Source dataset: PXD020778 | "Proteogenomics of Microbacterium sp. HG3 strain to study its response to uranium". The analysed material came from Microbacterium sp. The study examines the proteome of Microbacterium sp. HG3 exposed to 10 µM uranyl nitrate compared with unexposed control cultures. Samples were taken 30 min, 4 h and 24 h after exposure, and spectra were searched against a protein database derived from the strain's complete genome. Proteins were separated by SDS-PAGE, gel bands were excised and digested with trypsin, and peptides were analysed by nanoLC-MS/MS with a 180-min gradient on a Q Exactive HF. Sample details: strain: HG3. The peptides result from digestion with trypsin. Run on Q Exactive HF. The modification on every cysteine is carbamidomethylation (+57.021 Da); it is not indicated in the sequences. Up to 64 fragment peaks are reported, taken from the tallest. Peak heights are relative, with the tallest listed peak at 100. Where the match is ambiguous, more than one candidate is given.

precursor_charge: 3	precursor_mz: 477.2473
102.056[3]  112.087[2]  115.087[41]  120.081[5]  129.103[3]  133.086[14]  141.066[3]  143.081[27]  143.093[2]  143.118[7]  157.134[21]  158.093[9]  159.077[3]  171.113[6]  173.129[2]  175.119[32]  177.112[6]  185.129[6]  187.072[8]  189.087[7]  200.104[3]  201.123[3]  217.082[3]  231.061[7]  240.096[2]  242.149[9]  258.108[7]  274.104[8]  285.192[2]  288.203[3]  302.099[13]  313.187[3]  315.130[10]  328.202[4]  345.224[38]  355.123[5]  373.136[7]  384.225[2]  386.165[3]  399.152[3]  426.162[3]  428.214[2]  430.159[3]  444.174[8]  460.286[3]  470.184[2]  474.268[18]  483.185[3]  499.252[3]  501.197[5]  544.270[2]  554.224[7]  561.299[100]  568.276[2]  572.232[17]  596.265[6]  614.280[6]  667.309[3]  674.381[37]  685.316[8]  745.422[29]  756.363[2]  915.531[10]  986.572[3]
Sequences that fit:
- AADDAAGLAISEGLR | 0.99
PTMs: none
Error: -0.6 ppm
Explained intensity: 87%
Cleavages seen: 13 of 14
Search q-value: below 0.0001
Observed mass: 1428.720 Da
Order not fixed by the main ion series: none
Interpreted peaks:
ion	m/z
y1	175.119
y2	288.203
y3	345.224
y4	474.268
y5	561.299
y6	674.381
y7	745.422
y9	915.531
y10	986.572
b2	143.081
b3	258.108
b4	373.136
b5	444.174
b7	572.232
b8	685.316
y1-NH3	158.093
y3-NH3	328.202
y5-NH3	544.270
b3-H2O	240.096
b4-H2O	355.123
b5-H2O	426.162
b7-H2O	554.224
b8-H2O	667.309
a2	115.087
int. GL-CO	143.118
int. LA-CO	157.134
int. AD-CO	159.077
int. GL	171.113
int. IS-CO	173.129
int. LA	185.129
int. AD	187.072
int. SE-CO	189.087
int. AAG	200.104
int. IS	201.123
int. SE	217.082
int. DD	231.061
int. AGL	242.149
int. SEG	274.104
int. ADD	302.099
int. AAGL	313.187
int. DAAG	315.130
immonium E	102.056
immonium R-NH3	112.087